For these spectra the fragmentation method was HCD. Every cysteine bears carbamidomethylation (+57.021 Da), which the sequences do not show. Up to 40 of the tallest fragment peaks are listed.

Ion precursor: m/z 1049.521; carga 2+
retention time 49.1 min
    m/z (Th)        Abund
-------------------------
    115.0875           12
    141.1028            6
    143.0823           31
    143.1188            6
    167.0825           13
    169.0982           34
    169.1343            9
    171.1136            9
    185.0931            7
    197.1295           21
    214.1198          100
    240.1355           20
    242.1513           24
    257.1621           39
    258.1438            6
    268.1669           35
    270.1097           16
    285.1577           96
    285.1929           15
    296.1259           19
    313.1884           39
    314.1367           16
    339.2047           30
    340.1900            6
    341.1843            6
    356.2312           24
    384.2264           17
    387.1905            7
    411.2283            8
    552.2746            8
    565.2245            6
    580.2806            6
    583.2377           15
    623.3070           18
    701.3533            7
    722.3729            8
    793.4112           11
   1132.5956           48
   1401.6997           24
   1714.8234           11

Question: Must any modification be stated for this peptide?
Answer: No, there is none to report.

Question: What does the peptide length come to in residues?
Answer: Residue count: 21.

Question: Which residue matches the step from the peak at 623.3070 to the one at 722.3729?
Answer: Gap 99.0659: valine (V), residue mass 99.0684.

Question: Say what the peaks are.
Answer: {"b3+": 214.1198, "b4+": 285.1577, "y10+": 1132.5956, "internal AAAV": 313.1884, "a4+": 257.1621, "internal AVP": 268.1669, "b2+": 143.0823, "internal AAVP": 339.2047, "y13+": 1401.6997, "internal AAV": 242.1513, "a5+": 356.2312, "internal VP": 197.1295, "internal PSE-H2O": 296.1259, "y5+": 623.3070, "b5+": 384.2264, "internal PSE": 314.1367, "internal PGD": 270.1097, "internal PSEPGD": 583.2377, "internal PS-H2O": 167.0825, "a2+": 115.0875, "y7+": 793.4112, "y16+": 1714.8234, "internal VP-CO": 169.1343, "internal AV": 171.1136, "y4+": 552.2746, "internal PLEA": 411.2283, "y6+": 722.3729, "y13++": 701.3533, "internal PS": 185.0931, "y3-H2O+": 387.1905, "internal AV-CO": 143.1188, "internal PLE": 340.1900, "y2-H2O+": 258.1438}

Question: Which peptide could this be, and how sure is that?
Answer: AAAAVPSEPGDPLEAVAFEEK - 0.99

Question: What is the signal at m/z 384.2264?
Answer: Ion b5+ is the peak at m/z 384.2264: the first 5 residues (AAAAV), charge 1+.

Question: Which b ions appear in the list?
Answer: b2, b3, b4 and b5.

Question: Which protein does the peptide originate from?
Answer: Tyrosine 3-monooxygenase (TH, P07101), residues 87 to 107.